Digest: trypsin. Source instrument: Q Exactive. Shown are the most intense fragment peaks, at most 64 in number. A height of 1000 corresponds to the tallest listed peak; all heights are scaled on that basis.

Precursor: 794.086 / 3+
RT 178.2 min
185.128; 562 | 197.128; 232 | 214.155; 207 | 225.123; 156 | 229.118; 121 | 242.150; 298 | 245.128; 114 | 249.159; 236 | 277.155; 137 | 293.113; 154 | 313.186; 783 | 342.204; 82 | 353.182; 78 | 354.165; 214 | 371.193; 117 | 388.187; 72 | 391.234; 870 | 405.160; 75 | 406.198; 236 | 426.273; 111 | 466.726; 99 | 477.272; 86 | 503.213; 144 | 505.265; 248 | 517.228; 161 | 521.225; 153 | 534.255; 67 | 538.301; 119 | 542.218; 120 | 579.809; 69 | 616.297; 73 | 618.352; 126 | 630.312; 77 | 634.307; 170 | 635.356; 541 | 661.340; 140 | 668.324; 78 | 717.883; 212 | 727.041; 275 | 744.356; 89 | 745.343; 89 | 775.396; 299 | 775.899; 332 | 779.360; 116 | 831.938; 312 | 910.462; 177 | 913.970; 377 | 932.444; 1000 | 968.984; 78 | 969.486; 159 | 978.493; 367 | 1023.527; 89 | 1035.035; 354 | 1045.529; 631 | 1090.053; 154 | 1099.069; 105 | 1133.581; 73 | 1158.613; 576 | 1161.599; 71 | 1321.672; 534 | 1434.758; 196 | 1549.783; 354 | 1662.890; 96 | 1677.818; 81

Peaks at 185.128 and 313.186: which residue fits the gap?
Gap 128.058: glutamine (Q), residue mass 128.059.

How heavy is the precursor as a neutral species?
2379.236 Da = 3 × (m/z − 1.00728).

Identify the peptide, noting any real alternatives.
ALQLEYIDLYLIHC[Carbamidomethyl]PFPFK
Confidence in the match: 99%

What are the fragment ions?
185.128 b2, 214.155 int(LQ-CO), 229.118 int(ID), 242.150 int(LQ), 245.128 int(PF), 277.155 y2-NH3, 293.113 int(EY), 313.186 b3, 342.204 int(IDL), 353.182 int(QLE-H2O), 371.193 int(QLE), 388.187 int(LEY-H2O), 391.234 y3, 405.160 int(C[Carbamidomethyl]PF), 406.198 int(LEY), 426.273 b4, 466.726 y7 2+, 505.265 int(YIDL), 521.225 int(EYID), 534.255 int(QLEY), 538.301 y4, 542.218 int(HC[Carbamidomethyl]PF), 579.809 y9 2+, 635.356 y5, 661.340 y10 2+, 717.883 y11 2+, 775.396 y12 2+, 775.899 y12 2+ iso1, 831.938 y13 2+, 932.444 y7, 968.984 y15-H2O 2+, 969.486 y15-NH3 2+, 1035.035 b17-H2O 2+, 1045.529 y8, 1090.053 y17-NH3 2+, 1158.613 y9, 1321.672 y10, 1434.758 y11, 1549.783 y12